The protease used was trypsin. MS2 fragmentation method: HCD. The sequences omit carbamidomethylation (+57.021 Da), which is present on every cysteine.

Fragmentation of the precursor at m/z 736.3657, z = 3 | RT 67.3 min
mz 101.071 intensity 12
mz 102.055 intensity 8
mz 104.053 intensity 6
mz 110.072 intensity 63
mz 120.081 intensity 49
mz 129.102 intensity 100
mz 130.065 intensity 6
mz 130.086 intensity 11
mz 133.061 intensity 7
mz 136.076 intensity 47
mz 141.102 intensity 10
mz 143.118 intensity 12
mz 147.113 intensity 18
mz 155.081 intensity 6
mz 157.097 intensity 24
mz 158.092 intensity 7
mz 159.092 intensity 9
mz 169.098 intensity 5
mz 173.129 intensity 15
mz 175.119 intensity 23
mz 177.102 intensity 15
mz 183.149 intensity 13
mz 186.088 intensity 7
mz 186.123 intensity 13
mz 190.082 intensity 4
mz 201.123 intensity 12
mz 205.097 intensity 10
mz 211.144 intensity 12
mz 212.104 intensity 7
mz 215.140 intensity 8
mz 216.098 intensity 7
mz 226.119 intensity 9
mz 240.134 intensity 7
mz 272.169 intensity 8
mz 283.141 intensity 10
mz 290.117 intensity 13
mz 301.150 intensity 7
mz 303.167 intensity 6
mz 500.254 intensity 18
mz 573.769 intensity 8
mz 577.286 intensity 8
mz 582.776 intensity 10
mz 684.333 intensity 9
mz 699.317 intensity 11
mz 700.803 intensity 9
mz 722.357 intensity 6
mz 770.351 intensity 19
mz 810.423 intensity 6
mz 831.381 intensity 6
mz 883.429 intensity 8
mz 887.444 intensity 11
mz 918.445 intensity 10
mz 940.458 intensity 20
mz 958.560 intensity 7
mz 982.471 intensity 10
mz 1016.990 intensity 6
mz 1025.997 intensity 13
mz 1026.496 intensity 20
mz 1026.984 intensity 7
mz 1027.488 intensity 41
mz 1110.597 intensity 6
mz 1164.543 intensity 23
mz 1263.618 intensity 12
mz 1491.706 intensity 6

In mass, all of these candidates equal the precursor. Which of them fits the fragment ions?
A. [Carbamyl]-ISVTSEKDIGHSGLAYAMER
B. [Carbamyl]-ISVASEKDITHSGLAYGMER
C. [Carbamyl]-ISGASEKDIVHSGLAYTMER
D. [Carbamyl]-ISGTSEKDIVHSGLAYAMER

Answer: C
Tally of matched b and y ions: 5 for A, 5 for B, 18 for C and 6 for D.

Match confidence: 0.99
Assignments:
a1	129.102
imm H	110.072
imm Y	136.076
y9	1027.488
b1	157.097
y1	175.119
y10	1164.543
b10-NH3	1026.496
y8	940.458
y6	770.351
y19^2	1025.997
y11	1263.618
y5	699.317
y16^2	918.445
y10^2	582.776
y18^2	982.471
b3-H2O	283.141
b2-H2O	226.119
y19^3	684.333
y10-H2O^2	573.769
imm E	102.055
y7	883.429
internal SGA	216.098
y1-NH3	158.092
b3	301.150
y13	1491.706
y14^2	810.423
b8	831.381
b19^2	1016.990
imm M	104.053